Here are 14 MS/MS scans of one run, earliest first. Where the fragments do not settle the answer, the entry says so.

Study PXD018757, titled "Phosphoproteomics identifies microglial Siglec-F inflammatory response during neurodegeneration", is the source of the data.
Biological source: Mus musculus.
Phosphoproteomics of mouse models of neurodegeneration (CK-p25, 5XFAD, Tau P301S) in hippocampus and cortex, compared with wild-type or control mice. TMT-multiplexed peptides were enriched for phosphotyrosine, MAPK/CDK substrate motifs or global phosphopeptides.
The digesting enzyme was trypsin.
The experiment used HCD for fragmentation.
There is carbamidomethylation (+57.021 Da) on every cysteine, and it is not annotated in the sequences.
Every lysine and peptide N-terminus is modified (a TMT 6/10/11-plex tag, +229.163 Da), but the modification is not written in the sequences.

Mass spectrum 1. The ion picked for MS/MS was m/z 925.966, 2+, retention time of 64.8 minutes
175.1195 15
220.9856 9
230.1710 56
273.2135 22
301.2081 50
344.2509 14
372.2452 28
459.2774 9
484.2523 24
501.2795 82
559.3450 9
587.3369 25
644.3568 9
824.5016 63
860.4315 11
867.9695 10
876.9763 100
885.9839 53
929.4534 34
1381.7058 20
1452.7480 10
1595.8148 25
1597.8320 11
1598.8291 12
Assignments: 175.1195 [y1], 501.2795 [y4], 824.5016 [y7], 301.2081 [b1], 372.2452 [b2], 459.2774 [b3], 587.3369 [b4], 644.3568 [b5], 860.4315 [b7], 484.2523 [y4-NH3], 1381.7058 [y13-H3PO4], 1452.7480 [y14-H3PO4], 929.4534 [b8-H3PO4], 273.2135 [a1], 344.2509 [a2], 559.3450 [a4], 876.9763 [precursor-H3PO4²⁺], 230.1710 [intact tag]
Call: AASQGSES(ph)PLLPTQR
Posterior probability: 98%
Alternatives: none

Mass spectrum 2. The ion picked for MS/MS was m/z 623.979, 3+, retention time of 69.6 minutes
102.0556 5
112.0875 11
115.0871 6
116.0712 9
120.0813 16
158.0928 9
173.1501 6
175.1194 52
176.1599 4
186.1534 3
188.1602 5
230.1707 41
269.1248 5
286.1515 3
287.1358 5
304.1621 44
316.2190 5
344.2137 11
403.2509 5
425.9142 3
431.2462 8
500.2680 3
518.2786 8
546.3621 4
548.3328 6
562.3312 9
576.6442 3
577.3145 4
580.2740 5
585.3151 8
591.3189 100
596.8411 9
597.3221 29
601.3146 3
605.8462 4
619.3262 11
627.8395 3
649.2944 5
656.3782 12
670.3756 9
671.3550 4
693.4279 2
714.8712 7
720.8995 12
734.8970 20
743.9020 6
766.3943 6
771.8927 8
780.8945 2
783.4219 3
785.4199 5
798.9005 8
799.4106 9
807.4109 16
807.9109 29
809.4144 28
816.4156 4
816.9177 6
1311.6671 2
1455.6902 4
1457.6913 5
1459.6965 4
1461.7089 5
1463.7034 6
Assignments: 175.1194 [y1], 304.1621 [y2], 580.2740 [y4], 344.2137 [b1], 431.2462 [b2], 518.2786 [b3], 619.3262 [b4], 766.3943 [b5], 562.3312 [b6²⁺], 158.0928 [y1-NH3], 286.1515 [y2-H2O], 287.1358 [y2-NH3], 649.2944 [y5-H3PO4], 577.3145 [y7-H3PO4²⁺], 627.8395 [y8-H3PO4²⁺], 671.3550 [y9-H3PO4²⁺], 714.8712 [y10-H3PO4²⁺], 500.2680 [b3-H2O], 601.3146 [b4-H2O], 596.8411 [b7-H3PO4²⁺], 670.3756 [b8-H3PO4²⁺], 734.8970 [b9-H3PO4²⁺], 316.2190 [a1], 403.2509 [a2], 591.3189 [precursor-H3PO4³⁺], 102.0556 [E immonium], 112.0875 [R-NH3 immonium], 120.0813 [F immonium], 230.1707 [intact tag]
Call: NSSTFKS(ph)FEER
Posterior probability: 99%
Alternatives: none

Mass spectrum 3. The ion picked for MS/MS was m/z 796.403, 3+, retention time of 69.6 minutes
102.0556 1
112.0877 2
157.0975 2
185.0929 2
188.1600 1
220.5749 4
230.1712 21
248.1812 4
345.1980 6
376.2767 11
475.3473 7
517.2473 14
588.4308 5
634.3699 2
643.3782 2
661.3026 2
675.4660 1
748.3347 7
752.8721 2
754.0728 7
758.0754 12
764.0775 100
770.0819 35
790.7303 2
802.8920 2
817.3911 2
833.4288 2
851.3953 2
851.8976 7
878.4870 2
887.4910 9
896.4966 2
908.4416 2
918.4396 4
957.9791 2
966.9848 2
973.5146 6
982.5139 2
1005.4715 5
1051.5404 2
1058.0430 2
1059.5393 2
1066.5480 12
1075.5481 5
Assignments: 376.2767 [y1], 475.3473 [y2], 588.4308 [y3], 675.4660 [y4], 345.1980 [b1], 517.2473 [b3], 661.3026 [b5], 748.3347 [b6], 918.4396 [b8], 1005.4715 [b9], 851.3953 [b16-H3PO4²⁺], 790.7303 [precursor-NH3³⁺], 102.0556 [E immonium], 112.0877 [R-NH3 immonium], 230.1712 [intact tag]
Call: DGDSGSLGSPSAS(ph)RESLVK
Posterior probability: 45%
Alternatives: DGDSGSLGSPS(ph)ASRESLVK (40%); DGDSGSLGSPSASRES(ph)LVK (5%)
Same sequence; the site is what is uncertain.

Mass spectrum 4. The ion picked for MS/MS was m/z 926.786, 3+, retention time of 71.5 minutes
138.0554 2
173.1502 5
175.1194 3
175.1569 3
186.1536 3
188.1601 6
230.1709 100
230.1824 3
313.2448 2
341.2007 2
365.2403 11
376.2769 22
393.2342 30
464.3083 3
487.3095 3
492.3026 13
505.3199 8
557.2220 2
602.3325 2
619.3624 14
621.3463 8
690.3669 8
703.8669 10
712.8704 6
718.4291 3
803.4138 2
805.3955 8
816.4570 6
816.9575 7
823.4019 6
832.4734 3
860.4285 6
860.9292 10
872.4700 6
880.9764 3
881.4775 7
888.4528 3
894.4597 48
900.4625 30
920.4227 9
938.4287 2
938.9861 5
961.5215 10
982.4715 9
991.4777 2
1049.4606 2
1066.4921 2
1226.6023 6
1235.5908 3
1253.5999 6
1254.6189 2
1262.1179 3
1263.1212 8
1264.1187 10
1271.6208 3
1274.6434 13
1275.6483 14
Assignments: 376.2769 [y1], 505.3199 [y2], 619.3624 [y3], 718.4291 [y4], 832.4734 [y5], 961.5215 [y6], 1274.6434 [y9], 816.4570 [y10²⁺], 880.9764 [y11²⁺], 393.2342 [b1], 492.3026 [b2], 621.3463 [b3], 487.3095 [y2-H2O], 602.3325 [y3-NH3], 872.4700 [y11-NH3²⁺], 690.3669 [b4-H3PO4], 805.3955 [b5-H3PO4], 920.4227 [b6-H3PO4], 1049.4606 [b7-H3PO4], 703.8669 [b8-H3PO4²⁺], 860.4285 [b11-H3PO4²⁺], 365.2403 [a1], 464.3083 [a2], 557.2220 [int. PTDEN], 230.1709 [intact tag], 816.9575 [y10²⁺ iso1], 860.9292 [b11-H3PO4²⁺ iso1], 1275.6483 [y9 iso1]
Call: YVES(ph)DDEKPTDENVNEK
Posterior probability: 99%
Alternatives: none

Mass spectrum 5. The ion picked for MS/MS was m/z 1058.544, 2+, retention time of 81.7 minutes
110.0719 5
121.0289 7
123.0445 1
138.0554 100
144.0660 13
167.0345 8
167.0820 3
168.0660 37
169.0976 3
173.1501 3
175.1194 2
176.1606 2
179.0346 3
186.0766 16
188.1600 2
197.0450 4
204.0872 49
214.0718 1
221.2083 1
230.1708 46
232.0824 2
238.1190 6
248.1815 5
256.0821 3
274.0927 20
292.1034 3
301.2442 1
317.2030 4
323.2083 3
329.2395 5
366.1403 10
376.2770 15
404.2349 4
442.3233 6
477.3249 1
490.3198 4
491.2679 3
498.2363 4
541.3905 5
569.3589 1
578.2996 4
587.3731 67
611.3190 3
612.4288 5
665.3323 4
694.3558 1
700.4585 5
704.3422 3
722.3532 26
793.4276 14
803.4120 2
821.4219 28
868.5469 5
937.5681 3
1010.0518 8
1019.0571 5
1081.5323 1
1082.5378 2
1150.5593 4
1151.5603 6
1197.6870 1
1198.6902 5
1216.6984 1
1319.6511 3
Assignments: 376.2770 [y1], 490.3198 [y2], 587.3731 [y3], 700.4585 [y4], 868.5469 [y6], 317.2030 [b1], 404.2349 [b2], 491.2679 [b3], 578.2996 [b4], 665.3323 [b5], 722.3532 [b6], 821.4219 [b7], 1081.5323 [b9], 569.3589 [y3-H2O], 937.5681 [y7-H3PO4], 1197.6870 [y9-H3PO4], 704.3422 [b6-H2O], 803.4120 [b7-H2O], 1150.5593 [b10-H3PO4], 694.3558 [a6], 793.4276 [a7], 230.1708 [intact tag], 1082.5378 [b9 iso1]
Call: SSSSSGVPYS(ph)PAIPNK
Posterior probability: 99%
Alternatives: none

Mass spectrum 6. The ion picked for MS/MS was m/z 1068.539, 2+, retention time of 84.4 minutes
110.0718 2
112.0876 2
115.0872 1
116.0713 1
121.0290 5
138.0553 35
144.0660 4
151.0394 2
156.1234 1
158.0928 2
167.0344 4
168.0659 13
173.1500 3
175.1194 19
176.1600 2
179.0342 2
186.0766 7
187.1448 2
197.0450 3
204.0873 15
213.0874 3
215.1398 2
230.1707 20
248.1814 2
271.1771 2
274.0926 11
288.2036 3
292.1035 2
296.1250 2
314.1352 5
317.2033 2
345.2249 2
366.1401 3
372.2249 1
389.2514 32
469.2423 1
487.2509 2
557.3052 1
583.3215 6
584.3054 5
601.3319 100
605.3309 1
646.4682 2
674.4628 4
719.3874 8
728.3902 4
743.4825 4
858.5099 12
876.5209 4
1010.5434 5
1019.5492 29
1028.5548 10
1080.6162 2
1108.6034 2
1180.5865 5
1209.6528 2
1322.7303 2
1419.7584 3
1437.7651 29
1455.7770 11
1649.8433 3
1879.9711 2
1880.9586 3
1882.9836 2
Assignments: 175.1194 [y1], 288.2036 [y2], 389.2514 [y3], 601.3319 [y5], 1180.5865 [y10], 317.2033 [b1], 674.4628 [b2], 158.0928 [y1-NH3], 271.1771 [y2-NH3], 372.2249 [y3-NH3], 487.2509 [y4-NH3], 583.3215 [y5-H2O], 584.3054 [y5-NH3], 743.4825 [b3-H3PO4], 858.5099 [b4-H3PO4], 1108.6034 [b6-H3PO4], 1209.6528 [b7-H3PO4], 605.3309 [b7-H3PO4²⁺], 1322.7303 [b8-H3PO4], 1437.7651 [b9-H3PO4], 719.3874 [b9-H3PO4²⁺], 1649.8433 [b11-H3PO4], 646.4682 [a2], 1019.5492 [precursor-H3PO4²⁺], 187.1448 [int. TL-CO], 213.0874 [int. DP], 215.1398 [int. TL], 296.1250 [int. PDT-H2O], 314.1352 [int. PDT], 112.0876 [R-NH3 immonium], 230.1707 [intact tag]
Call: SKS(ph)DSYTLDPDTLR
Posterior probability: 90%
Alternatives: none

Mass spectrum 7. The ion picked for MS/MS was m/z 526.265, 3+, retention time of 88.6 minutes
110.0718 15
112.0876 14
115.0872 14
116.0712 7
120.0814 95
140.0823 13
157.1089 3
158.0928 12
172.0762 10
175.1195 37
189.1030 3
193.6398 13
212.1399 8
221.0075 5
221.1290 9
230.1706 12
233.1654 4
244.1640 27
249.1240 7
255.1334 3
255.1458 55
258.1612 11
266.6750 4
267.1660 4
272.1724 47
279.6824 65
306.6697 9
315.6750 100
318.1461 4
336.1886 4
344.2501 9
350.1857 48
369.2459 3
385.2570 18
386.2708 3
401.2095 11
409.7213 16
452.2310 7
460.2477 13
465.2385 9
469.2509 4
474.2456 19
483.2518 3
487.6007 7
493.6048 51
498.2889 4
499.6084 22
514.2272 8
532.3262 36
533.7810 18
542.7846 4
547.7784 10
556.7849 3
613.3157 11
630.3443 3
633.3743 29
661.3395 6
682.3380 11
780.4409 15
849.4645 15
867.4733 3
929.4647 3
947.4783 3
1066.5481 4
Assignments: 175.1195 [y1], 272.1724 [y2], 385.2570 [y3], 532.3262 [y4], 633.3743 [y5], 780.4409 [y6], 386.2708 [b1], 193.6398 [b1²⁺], 258.1612 [b2²⁺], 630.3443 [b3], 315.6750 [b3²⁺], 157.1089 [y1-H2O], 158.0928 [y1-NH3], 255.1458 [y2-NH3], 849.4645 [y7-H3PO4], 498.2889 [b2-NH3], 613.3157 [b3-NH3], 306.6697 [b3-H2O²⁺], 350.1857 [b4-H3PO4²⁺], 947.4783 [b6-H3PO4], 474.2456 [b6-H3PO4²⁺], 514.2272 [b6-H2O²⁺], 547.7784 [b7-H3PO4²⁺], 493.6048 [precursor-H3PO4³⁺], 221.1290 [int. FT-CO], 249.1240 [int. FT], 112.0876 [R-NH3 immonium], 120.0814 [F immonium], 230.1706 [intact tag]
Call: REDS(ph)FTFIPR
Posterior probability: 99%
Alternatives: none

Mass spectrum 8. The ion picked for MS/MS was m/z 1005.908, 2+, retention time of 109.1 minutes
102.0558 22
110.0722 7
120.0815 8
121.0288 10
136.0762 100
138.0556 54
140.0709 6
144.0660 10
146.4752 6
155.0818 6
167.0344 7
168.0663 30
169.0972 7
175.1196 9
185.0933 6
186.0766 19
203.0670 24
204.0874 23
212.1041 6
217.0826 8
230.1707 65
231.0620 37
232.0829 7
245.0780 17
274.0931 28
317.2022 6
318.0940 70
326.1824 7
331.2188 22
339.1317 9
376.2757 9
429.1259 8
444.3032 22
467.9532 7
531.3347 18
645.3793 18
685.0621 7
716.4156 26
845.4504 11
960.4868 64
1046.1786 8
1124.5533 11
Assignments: 331.2188 [b1], 444.3032 [b2], 531.3347 [b3], 645.3793 [b4], 716.4156 [b5], 960.4868 [b7], 203.0670 [y2-H3PO4], 318.0940 [y3-H3PO4], 217.0826 [int. ED-CO], 231.0620 [int. DD], 245.0780 [int. ED], 102.0558 [E immonium], 136.0762 [Y immonium], 230.1707 [intact tag]
Call: TLSNAEDYLDDEDS(ph)D
Posterior probability: 98%
Alternatives: none

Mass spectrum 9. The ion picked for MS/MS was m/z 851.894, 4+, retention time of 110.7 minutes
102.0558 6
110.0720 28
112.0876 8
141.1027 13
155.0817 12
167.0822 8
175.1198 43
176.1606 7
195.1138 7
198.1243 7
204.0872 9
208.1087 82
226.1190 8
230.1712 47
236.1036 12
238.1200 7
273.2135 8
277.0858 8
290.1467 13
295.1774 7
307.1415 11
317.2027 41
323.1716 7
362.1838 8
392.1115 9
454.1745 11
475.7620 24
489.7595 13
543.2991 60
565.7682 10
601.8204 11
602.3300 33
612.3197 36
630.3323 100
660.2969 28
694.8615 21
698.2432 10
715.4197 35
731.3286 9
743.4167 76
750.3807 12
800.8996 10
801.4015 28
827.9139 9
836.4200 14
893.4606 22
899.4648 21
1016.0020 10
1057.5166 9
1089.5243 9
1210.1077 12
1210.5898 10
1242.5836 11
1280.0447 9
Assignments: 175.1198 [y1], 290.1467 [y2], 660.2969 [y6], 731.3286 [y7], 601.8204 [y10²⁺], 694.8615 [y11²⁺], 317.2027 [b1], 543.2991 [b3], 630.3323 [b4], 743.4167 [b5], 750.3807 [y12-H2O²⁺], 612.3197 [b4-H2O], 899.4648 [b7-H3PO4], 715.4197 [a5], 155.0817 [int. PG], 226.1190 [int. APG], 277.0858 [int. M(ox)E], 392.1115 [int. M(ox)ED], 102.0558 [E immonium], 112.0876 [R-NH3 immonium], 230.1712 [intact tag]
Call: SPESLSS(ph)PAM(ox)EDLAM(ox)EWGGKAPGSEDR
Posterior probability: 75%
Alternatives: SPESLS(ph)SPAM(ox)EDLAM(ox)EWGGKAPGSEDR (10%)
Same sequence; the site is what is uncertain.

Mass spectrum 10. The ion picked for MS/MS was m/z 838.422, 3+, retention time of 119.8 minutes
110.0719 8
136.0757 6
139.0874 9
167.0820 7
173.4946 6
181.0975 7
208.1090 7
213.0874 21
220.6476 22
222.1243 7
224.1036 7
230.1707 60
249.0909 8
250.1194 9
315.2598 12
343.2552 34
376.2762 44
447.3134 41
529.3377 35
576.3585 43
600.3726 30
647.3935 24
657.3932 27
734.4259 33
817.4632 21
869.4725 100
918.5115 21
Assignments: 376.2762 [y1], 447.3134 [y2], 576.3585 [y3], 647.3935 [y4], 734.4259 [y5], 343.2552 [b1], 529.3377 [b2], 600.3726 [b3], 657.3932 [b4], 869.4725 [b6], 817.4632 [y6-CH4SO], 918.5115 [y7-CH4SO], 315.2598 [a1], 213.0874 [int. PD], 249.0909 [int. TM(ox)], 230.1707 [intact tag]
Call: LWAGPDPSS(ph)PTLTM(ox)SAEAK
Posterior probability: 65%
Alternatives: LWAGPDPS(ph)SPTLTM(ox)SAEAK (15%); LWAGPDPSSPT(ph)LTM(ox)SAEAK (10%); LWAGPDPSSPTLT(ph)M(ox)SAEAK (10%)
Same sequence; the site is what is uncertain.

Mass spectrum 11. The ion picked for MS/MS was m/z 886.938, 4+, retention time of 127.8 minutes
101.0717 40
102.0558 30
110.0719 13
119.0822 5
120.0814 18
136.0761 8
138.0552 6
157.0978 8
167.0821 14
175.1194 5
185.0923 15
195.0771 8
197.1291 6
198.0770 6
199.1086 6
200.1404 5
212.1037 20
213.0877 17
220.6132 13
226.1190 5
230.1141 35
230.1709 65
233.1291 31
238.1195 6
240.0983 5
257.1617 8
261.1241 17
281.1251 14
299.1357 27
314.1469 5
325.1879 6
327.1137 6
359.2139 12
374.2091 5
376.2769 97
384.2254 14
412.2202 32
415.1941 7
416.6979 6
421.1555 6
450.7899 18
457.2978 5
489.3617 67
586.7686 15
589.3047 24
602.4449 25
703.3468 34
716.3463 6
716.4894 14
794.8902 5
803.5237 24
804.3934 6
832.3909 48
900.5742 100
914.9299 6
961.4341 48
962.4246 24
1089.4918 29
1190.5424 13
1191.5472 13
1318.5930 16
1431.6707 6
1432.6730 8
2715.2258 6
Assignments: 376.2769 [y1], 489.3617 [y2], 602.4449 [y3], 716.4894 [y4], 803.5237 [y5], 900.5742 [y6], 450.7899 [y6²⁺], 359.2139 [b1], 589.3047 [b3], 703.3468 [b4], 832.3909 [b5], 961.4341 [b6], 1089.4918 [b7], 1190.5424 [b8], 1318.5930 [b9], 804.3934 [a5], 157.0978 [int. PS-CO], 167.0821 [int. PS-H2O], 185.0923 [int. PS], 212.1037 [int. QT-H2O], 230.1141 [int. QT], 233.1291 [int. PY-CO], 261.1241 [int. PY], 281.1251 [int. PSN-H2O], 299.1357 [int. PSN], 314.1469 [int. QNA], 374.2091 [int. PYL], 412.2202 [int. LPSN], 415.1941 [int. TQNA], 421.1555 [int. CPY], 101.0717 [Q immonium], 102.0558 [E immonium], 136.0761 [Y immonium], 230.1709 [intact tag], 1191.5472 [b8 iso1]
Call: ETENEEQTQLTQNAVS(ph)CPYLPSNLLK
Posterior probability: 55%
Alternatives: ETENEEQTQLTQNAVSCPY(ph)LPSNLLK (25%); ETENEEQTQLT(ph)QNAVSCPYLPSNLLK (20%)
Same sequence; the site is what is uncertain.

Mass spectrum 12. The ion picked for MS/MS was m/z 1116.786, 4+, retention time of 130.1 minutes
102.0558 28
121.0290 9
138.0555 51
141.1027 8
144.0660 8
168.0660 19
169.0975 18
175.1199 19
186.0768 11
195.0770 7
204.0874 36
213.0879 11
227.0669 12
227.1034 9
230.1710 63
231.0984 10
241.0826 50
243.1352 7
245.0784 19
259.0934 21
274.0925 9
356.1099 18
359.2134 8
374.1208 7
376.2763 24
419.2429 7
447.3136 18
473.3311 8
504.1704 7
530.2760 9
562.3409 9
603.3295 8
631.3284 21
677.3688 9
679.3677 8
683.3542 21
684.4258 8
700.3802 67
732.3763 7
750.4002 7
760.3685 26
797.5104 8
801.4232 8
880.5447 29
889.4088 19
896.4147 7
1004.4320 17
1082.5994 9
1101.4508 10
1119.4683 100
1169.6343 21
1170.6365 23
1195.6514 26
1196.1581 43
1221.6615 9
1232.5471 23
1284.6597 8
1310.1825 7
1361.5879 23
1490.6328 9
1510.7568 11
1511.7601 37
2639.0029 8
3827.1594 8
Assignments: 175.1199 [y1], 419.2429 [y3], 603.3295 [y5], 700.3802 [y6], 801.4232 [y7], 1082.5994 [y10], 1169.6343 [y11], 1284.6597 [y12], 1510.7568 [y14], 359.2134 [b1], 530.2760 [b3], 631.3284 [b4], 760.3685 [b5], 889.4088 [b6], 1004.4320 [b7], 1119.4683 [b8], 1232.5471 [b9], 1361.5879 [b10], 1490.6328 [b11], 683.3542 [y6-NH3], 1195.6514 [y21-H3PO4²⁺], 1101.4508 [b8-H2O], 732.3763 [a5], 141.1027 [int. PA-CO], 169.0975 [int. PA], 213.0879 [int. TE-H2O], 227.0669 [int. ED-H2O], 227.1034 [int. PE], 231.0984 [int. TE], 241.0826 [int. EE-H2O], 243.1352 [int. LE], 245.0784 [int. ED], 259.0934 [int. EE], 356.1099 [int. EED-H2O], 374.1208 [int. EED], 684.4258 [int. PAASK], 797.5104 [int. PAASKL], 102.0558 [E immonium], 230.1710 [intact tag], 1170.6365 [y11 iso1], 1196.1581 [y21-H3PO4²⁺ iso1]
Call: EGNTEEDDLEEEEDLPAASKLT(ph)PEDSPALTPPSPFR
Posterior probability: 75%
Alternatives: EGNTEEDDLEEEEDLPAAS(ph)KLTPEDSPALTPPSPFR (20%)
Same sequence; the site is what is uncertain.

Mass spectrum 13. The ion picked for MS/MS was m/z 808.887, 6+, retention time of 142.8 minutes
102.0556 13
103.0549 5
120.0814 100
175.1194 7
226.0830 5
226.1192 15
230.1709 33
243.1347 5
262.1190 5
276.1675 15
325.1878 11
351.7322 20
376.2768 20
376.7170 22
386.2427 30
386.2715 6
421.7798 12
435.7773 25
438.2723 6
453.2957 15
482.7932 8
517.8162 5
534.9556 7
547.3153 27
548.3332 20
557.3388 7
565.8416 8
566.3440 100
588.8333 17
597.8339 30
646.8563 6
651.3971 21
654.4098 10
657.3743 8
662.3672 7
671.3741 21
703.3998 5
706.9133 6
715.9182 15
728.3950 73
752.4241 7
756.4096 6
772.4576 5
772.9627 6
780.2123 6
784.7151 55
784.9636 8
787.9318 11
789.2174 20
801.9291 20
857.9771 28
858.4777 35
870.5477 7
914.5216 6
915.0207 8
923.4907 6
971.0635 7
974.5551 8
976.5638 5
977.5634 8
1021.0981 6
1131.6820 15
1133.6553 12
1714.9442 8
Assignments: 376.2768 [y1], 453.2957 [y4²⁺], 517.8162 [y5²⁺], 1131.6820 [y6], 566.3440 [y6²⁺], 651.3971 [y8²⁺], 715.9182 [y9²⁺], 772.4576 [y10²⁺], 386.2715 [b1], 752.4241 [b5], 376.7170 [b5²⁺], 482.7932 [b7²⁺], 547.3153 [b8²⁺], 597.8339 [b9²⁺], 671.3741 [b10²⁺], 728.3950 [b11²⁺], 801.9291 [b12²⁺], 858.4777 [b13²⁺], 557.3388 [y6-H2O²⁺], 706.9133 [y9-H2O²⁺], 588.8333 [b9-H2O²⁺], 662.3672 [b10-H2O²⁺], 243.1347 [int. LE], 262.1190 [int. FN], 756.4096 [int. PEGKD], 102.0556 [E immonium], 120.0814 [F immonium], 230.1709 [intact tag], 772.9627 [y10²⁺ iso1]
Call: RPPGDVLETFNFLENADDS(ph)DEEENDM(ox)IEGIPEGKDK
Posterior probability: 90%
Alternatives: none

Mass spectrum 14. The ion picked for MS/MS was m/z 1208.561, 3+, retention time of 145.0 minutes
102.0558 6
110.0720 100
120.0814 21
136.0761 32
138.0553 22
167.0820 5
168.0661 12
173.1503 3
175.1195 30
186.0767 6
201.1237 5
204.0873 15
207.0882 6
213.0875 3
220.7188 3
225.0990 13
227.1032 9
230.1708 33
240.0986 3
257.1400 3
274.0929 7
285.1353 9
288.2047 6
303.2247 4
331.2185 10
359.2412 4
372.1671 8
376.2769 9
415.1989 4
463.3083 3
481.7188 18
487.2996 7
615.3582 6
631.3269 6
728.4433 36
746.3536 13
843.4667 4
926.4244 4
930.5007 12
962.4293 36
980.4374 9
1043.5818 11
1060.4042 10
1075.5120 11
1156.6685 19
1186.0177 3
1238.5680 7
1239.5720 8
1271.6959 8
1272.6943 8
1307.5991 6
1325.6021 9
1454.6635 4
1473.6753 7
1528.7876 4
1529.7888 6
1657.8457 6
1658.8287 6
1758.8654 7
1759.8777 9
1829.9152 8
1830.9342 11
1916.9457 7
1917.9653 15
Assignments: 175.1195 [y1], 288.2047 [y2], 359.2412 [y3], 487.2996 [y4], 615.3582 [y5], 728.4433 [y6], 843.4667 [y7], 930.5007 [y8], 1043.5818 [y9], 1156.6685 [y10], 1271.6959 [y11], 1528.7876 [y13], 1657.8457 [y14], 1758.8654 [y15], 1829.9152 [y16], 1916.9457 [y17], 331.2185 [b1], 1060.4042 [b8], 631.3269 [b5-H3PO4], 746.3536 [b6-H3PO4], 962.4293 [b8-H3PO4], 1075.5120 [b9-H3PO4], 1238.5680 [b10-H3PO4], 1325.6021 [b11-H3PO4], 303.2247 [a1], 201.1237 [int. LS], 207.0882 [int. HS-H2O], 225.0990 [int. HS], 257.1400 [int. FH-CO], 285.1353 [int. FH], 372.1671 [int. SFH], 102.0558 [E immonium], 110.0720 [H immonium], 120.0814 [F immonium], 136.0761 [Y immonium], 230.1708 [intact tag], 1239.5720 [b10-H3PO4 iso1], 1272.6943 [y11 iso1], 1529.7888 [y13 iso1], 1759.8777 [y15 iso1], 1917.9653 [y17 iso1]
Call: TSSGS(ph)DTDIYSFHSATEQEDLLSDIQQAIR
Posterior probability: 50%
Alternatives: TS(ph)SGSDTDIYSFHSATEQEDLLSDIQQAIR (20%); TSS(ph)GSDTDIYSFHSATEQEDLLSDIQQAIR (15%); TSSGSDT(ph)DIYSFHSATEQEDLLSDIQQAIR (10%)
Same sequence; the site is what is uncertain.